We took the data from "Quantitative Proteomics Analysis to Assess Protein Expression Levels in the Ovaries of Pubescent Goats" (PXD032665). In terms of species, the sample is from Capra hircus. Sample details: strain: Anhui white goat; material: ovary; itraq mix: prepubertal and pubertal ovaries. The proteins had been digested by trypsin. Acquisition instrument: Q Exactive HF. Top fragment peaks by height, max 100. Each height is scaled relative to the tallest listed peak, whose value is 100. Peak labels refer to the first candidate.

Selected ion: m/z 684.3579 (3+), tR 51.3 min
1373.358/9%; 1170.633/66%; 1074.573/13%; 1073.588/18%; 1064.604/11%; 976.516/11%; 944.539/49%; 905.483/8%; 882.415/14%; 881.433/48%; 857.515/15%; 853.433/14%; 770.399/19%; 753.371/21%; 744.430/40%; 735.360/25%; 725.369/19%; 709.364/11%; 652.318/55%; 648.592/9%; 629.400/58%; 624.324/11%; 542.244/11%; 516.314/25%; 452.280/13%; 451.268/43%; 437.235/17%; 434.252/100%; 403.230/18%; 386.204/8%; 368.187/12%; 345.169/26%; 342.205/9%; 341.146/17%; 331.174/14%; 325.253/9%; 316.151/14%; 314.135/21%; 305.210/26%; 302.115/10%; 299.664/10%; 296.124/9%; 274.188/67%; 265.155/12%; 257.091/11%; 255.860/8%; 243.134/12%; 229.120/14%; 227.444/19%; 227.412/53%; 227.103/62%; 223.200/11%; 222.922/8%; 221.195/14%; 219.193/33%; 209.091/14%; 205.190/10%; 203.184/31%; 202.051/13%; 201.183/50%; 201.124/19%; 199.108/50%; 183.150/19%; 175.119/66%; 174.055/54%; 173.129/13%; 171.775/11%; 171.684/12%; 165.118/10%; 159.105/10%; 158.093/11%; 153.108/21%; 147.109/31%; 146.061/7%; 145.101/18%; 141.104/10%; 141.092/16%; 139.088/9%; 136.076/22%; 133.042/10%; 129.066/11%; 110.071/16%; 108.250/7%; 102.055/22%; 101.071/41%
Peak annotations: y1 at 175.119 | y2 at 274.188 | y3 at 403.230 | y4 at 516.314 | y5 at 629.400 | y6 at 744.430 | y7 at 857.515 | y8 at 944.539 | y9 at 1073.588 | y10 at 1170.633 | b1 at 434.252 | b2 at 652.318 | b3 at 753.371 | b4 at 881.433 | y1-NH3 at 158.093 | y3-NH3 at 386.204 | b3-H2O at 735.360 | a2 at 624.324 | a3 at 725.369 | a4 at 853.433 | internal PES-H2O at 296.124 | internal PES at 314.135 | internal SLD at 316.151 | internal LDL at 342.205 | internal PESLD at 542.244 | imm Q at 101.071 | imm E at 102.055 | cleaved tag at 305.210
Proposed sequence: [iTRAQ8plex]-EW[Dioxidation]TQPESLDLLEVR 90%
Mods: an iTRAQ 8-plex tag on the N-terminus and dioxidation on W2; Formula: C83[13C]7H143N22[15N]O31; Calculated mass: 2050.0526 Da; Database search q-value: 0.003